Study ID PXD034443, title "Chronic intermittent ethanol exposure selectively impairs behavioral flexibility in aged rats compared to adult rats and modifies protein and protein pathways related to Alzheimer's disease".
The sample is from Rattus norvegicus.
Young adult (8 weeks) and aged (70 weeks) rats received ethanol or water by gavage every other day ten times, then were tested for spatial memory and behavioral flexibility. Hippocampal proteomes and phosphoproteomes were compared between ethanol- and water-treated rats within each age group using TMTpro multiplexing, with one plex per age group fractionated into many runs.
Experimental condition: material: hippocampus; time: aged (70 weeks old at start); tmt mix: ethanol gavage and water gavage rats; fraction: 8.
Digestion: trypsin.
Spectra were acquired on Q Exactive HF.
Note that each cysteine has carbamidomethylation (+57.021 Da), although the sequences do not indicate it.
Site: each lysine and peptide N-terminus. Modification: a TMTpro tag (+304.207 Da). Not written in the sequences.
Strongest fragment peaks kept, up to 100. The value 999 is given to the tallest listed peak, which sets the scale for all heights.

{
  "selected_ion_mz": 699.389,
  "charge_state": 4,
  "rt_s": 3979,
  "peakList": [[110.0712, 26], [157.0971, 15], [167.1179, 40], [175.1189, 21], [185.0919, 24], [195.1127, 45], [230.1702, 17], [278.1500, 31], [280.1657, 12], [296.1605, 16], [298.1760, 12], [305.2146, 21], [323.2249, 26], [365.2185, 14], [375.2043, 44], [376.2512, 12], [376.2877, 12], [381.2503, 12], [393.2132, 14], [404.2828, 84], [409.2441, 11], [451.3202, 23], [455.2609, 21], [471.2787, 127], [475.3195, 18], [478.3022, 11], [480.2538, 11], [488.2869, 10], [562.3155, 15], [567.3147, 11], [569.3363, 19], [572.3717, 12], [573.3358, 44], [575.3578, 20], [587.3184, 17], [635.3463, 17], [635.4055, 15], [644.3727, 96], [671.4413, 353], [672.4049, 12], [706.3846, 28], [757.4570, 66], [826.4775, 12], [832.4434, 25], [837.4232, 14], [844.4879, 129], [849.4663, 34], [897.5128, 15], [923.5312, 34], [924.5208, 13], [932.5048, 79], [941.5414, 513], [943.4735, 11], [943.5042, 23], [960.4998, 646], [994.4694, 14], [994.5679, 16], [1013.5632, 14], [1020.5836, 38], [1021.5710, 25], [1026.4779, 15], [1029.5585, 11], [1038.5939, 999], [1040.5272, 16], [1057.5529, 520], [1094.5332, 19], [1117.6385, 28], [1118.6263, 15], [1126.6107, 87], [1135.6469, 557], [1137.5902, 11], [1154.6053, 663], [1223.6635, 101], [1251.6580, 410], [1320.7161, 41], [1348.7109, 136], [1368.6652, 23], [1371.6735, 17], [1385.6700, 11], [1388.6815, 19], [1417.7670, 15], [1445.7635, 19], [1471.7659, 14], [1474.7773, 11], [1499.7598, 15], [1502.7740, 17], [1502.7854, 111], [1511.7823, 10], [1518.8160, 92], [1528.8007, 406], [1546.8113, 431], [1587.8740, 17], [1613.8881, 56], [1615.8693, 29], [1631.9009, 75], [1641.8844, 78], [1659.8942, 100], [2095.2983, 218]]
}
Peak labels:
* 175.1189 = y1 +R
* 573.3358 = y5
* 644.3727 = y6 +A
* 757.4570 = y7 +L
* 844.4879 = y8 +S
* 941.5414 = y9 +P
* 471.2787 = y9²⁺
* 1038.5939 = y10 +P
* 1135.6469 = y11 +P
* 575.3578 = b2 +NR
* 672.4049 = b3 +P
* 832.4434 = b4 +C
* 960.4998 = b5 +Q
* 1057.5529 = b6 +P
* 1154.6053 = b7 +P
* 1251.6580 = b8 +P
* 1348.7109 = b9 +P
* 1445.7635 = b10 +P
* 1546.8113 = b11 +T
* 1659.8942 = b12 +L
* 455.2609 = y4-NH3
* 826.4775 = y8-H2O
* 923.5312 = y9-H2O
* 924.5208 = y9-NH3
* 1020.5836 = y10-H2O
* 1021.5710 = y10-NH3
* 1117.6385 = y11-H2O
* 1118.6263 = y11-NH3
* 943.4735 = b5-NH3
* 1040.5272 = b6-NH3
* 1528.8007 = b11-H2O
* 1641.8844 = b12-H2O
* 932.5048 = a5
* 1029.5585 = a6
* 1126.6107 = a7
* 1223.6635 = a8
* 1320.7161 = a9
* 1417.7670 = a10
* 1518.8160 = a11
* 1631.9009 = a12
* 157.0971 = internal PS-CO
* 167.1179 = internal PP-CO
* 185.0919 = internal PS
* 195.1127 = internal PP
* 278.1500 = internal PPT-H2O
* 280.1657 = internal PSL-H2O
* 296.1605 = internal PPT
* 298.1760 = internal PSL
* 393.2132 = internal PPPT
* 409.2441 = internal PPTL
* 567.3147 = internal PPSLAT
* 587.3184 = internal PPPPPT
* 305.2146 = cleaved tag
Suggested sequence: NRPCQPPPPPTLPPPSLATPLSR (99%)
Modifications: only the fixed ones
Chemical formula: C119[13C]7H205N33[15N]2O34S
Explained intensity: 82%
Bond coverage: 18 of 22
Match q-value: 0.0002
Taxon: Rattus norvegicus
Observed mass: 2793.527 Da
Residues whose order the peaks leave open: N1-R2, T19-S22